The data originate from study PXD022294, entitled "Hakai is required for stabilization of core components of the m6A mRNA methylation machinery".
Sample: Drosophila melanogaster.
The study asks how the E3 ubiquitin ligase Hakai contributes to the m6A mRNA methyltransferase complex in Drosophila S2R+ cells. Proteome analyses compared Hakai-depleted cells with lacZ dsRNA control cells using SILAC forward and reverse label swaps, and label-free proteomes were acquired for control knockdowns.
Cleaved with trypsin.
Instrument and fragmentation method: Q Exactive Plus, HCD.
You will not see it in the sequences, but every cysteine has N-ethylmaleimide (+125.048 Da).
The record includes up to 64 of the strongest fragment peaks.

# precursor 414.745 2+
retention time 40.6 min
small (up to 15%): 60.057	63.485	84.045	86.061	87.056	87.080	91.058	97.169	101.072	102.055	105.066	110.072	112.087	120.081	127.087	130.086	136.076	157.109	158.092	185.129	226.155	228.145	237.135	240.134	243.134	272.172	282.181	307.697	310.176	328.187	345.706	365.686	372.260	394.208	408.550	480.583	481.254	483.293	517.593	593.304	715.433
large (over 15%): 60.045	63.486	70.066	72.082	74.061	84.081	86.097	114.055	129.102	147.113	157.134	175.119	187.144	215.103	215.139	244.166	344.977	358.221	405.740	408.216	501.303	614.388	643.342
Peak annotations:
ion	m/z
imm P	70.066
imm T	74.061
imm E-H2O	84.045
imm K-NH3	84.081
a1	86.061
imm L/I	86.097
imm E	102.055
b1	114.055
y1-H2O	129.102
y1-NH3	130.086
y1	147.113
int(TL-CO)	187.144
b2	215.103
int(TL)	215.139
y2-H2O	226.155
int(LE)	243.134
y2	244.166
y5^2	307.697
b3-H2O	310.176
b3	328.187
y6^2	358.221
y3	372.260
prec-H2O^2	405.740
y4-H2O	483.293
y4	501.303
y5	614.388
y6	715.433
Proposed peptide: (ac)-ATLEKPK
Probability: 99%
PTMs: acetylation on the N-terminus
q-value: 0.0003
Residues the ladder does not order: none